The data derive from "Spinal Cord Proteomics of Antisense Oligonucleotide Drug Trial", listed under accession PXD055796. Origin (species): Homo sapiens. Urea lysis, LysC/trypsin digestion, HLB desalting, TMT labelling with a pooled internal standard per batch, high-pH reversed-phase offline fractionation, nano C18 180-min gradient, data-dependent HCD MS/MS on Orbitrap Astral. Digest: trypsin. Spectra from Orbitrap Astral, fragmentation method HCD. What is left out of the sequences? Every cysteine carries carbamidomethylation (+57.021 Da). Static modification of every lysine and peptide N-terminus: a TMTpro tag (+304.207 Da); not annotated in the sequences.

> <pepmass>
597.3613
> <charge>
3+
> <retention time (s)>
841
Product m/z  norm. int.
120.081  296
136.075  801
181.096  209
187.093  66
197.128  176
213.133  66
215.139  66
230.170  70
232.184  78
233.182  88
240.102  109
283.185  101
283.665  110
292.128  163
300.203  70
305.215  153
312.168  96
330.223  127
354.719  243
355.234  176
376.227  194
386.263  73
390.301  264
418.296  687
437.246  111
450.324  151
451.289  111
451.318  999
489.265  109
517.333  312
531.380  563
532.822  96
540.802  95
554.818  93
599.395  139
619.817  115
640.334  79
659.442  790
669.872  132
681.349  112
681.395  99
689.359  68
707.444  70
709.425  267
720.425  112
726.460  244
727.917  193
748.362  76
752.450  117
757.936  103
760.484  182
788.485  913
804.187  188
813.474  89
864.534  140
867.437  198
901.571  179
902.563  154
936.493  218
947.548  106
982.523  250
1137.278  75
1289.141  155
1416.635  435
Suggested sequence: ILQELYQFK 99%
Modifications: only the fixed ones
Formula: C73[13C]14H138N14[15N]4O21
Mass error: -0.8 ppm
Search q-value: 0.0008
Taxon: Homo sapiens
Fragment assignments:
451.32,y(1)+ +K
726.46,y(3)+ +QF
418.30,b(1)+ +I
531.38,b(2)+ +L
659.44,b(3)+ +Q
788.49,b(4)+ +E
901.57,b(5)+ +L
709.43,y(3)-NH3+
390.30,a(1)+
760.48,a(4)+
292.13,internal YQ
120.08,F immonium
136.08,Y immonium
305.22,whole tag